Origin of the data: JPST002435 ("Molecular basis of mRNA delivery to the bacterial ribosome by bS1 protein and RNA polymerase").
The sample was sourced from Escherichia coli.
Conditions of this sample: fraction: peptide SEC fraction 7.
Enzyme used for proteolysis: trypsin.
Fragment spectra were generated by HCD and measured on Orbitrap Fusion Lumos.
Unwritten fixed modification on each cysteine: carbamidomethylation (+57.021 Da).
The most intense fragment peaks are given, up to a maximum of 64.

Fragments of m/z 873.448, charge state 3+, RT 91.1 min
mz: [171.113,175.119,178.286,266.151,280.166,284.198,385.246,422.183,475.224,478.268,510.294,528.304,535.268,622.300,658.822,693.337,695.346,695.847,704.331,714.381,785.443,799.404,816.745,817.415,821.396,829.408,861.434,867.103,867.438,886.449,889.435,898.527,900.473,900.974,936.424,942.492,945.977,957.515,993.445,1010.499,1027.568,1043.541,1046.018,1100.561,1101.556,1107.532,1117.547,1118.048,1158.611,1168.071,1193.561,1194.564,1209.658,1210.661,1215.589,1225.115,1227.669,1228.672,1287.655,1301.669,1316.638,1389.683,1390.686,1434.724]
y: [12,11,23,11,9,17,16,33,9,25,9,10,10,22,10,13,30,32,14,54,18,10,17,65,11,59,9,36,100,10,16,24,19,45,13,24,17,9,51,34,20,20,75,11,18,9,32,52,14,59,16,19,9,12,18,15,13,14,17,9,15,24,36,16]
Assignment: GLLTE[Methyl]AELDDIFSVQNLMHPAYK - very likely, 90%
Modified residues: methylation on E5
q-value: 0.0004
Protein match: Aspartate ammonia-lyase (aspA, Q8XDS0)
Protein's organism: Escherichia coli
Residues whose order the peaks leave open: G1-L2, D9-I11, S13-V14, Q15-H19, P20-K23
Identified fragments: 478.27 (y4) | 1101.56 (y9) | 1287.66 (y11) | 1434.72 (y12) | 889.44 (y15++) | 945.98 (y16++) | 1010.50 (y17++) | 1046.02 (y18++) | 1117.55 (y19++) | 1168.07 (y20++) | 816.75 (y21+++) | 171.11 (b2) | 284.20 (b3) | 385.25 (b4) | 528.30 (b5) | 510.29 (b5-H2O) | 867.44 (precursor-H2O+++) | 1118.05 (y19++ iso1)